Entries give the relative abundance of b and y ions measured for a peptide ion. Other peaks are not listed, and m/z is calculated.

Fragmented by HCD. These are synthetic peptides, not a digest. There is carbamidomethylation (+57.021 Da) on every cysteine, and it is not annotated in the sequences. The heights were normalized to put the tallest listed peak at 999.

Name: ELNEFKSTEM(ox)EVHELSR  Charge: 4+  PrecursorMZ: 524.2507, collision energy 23
617.956 (999) <y15(3+)>
536.928 (961) <y13(3+)>
667.306 (408) <y11(2+)>
487.905 (376) <y12(3+)>
508.745 (334) <y8(2+)>
579.942 (328) <y14(3+)>
573.266 (298) <y9(2+)>
623.790 (201) <y10(2+)>
416.196 (85) <y10(3+)>
243.134 (84) <b2>
655.651 (75) <y16(3+)>
370.706 (73) <y6(2+)>
641.337 (62) <y5>
613.274 (54) <b10(2+)>
435.227 (31) <y7(2+)>
504.278 (30) <y4>
321.172 (29) <y5(2+)>
445.207 (28) <y11(3+)>
731.354 (23) <y12(2+)>
804.888 (22) <y13(2+)>
382.513 (21) <y9(3+)>

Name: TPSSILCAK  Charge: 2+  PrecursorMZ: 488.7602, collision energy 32
438.236 (999) <y8(2+)>
778.413 (609) <y7>
691.381 (287) <y6>
491.265 (271) <y4>
199.108 (269) <b2>
378.181 (188) <y3>
147.113 (145) <y1>
604.349 (138) <y5>
875.466 (85) <y8>
218.150 (65) <y2>
286.140 (40) <b3>
373.172 (24) <b4>

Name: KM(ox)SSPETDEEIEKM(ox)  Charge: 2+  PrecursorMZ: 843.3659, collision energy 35
294.148 (999) <y2>
166.053 (411) <y1>
423.191 (390) <y3>
1150.457 (295) <b10>
276.138 (287) <b2>
1236.530 (259) <y10>
450.202 (223) <b4>
892.372 (164) <b8>
676.297 (134) <b6>
794.360 (133) <y6>
536.275 (133) <y4>
1392.583 (131) <b12>
1263.541 (130) <b11>
1410.594 (95) <y12>
1021.414 (87) <b9>
777.345 (86) <b7>
363.170 (81) <b3>
1010.435 (73) <y8>
665.317 (70) <y5>
618.769 (60) <y10(2+)>
1323.562 (56) <y11>
575.732 (54) <b10(2+)>
511.211 (52) <b9(2+)>
909.387 (49) <y7>
662.285 (26) <y11(2+)>

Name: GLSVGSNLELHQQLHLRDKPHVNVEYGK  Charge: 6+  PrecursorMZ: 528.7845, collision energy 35
147.113 (999) <y1>
171.113 (824) <b2>
367.198 (820) <y3>
204.134 (779) <y2>
733.391 (599) <y18(3+)>
808.420 (473) <y7>
496.240 (411) <y4>
709.352 (409) <y6>
682.352 (405) <b13(2+)>
687.704 (396) <y17(3+)>
521.769 (351) <y9(2+)>
258.145 (325) <b3>
595.309 (260) <y5>
771.085 (255) <y19(3+)>
846.452 (215) <y14(2+)>
618.323 (212) <b12(2+)>
585.817 (188) <y10(2+)>
615.310 (170) <b7>
643.330 (160) <y11(2+)>
602.332 (149) <y15(3+)>
645.018 (144) <y16(3+)>

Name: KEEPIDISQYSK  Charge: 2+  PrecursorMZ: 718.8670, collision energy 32
1050.547 (999) <y9>
612.299 (570) <y5>
387.187 (549) <b3>
234.145 (502) <y2>
397.208 (368) <y3>
840.410 (359) <y7>
725.383 (354) <y6>
1179.589 (292) <y10>
712.351 (261) <b6>
147.113 (246) <y1>
1308.632 (234) <y11>
1040.526 (166) <b9>
258.145 (147) <b2>
825.435 (138) <b7>
525.267 (133) <y4>
525.777 (109) <y9(2+)>
597.324 (96) <b5>
1290.621 (95) <b11>
1203.589 (85) <b10>
953.494 (81) <y8>
912.467 (69) <b8>
413.221 (33) <b7(2+)>
456.737 (19) <b8(2+)>
356.679 (17) <b6(2+)>
520.767 (15) <b9(2+)>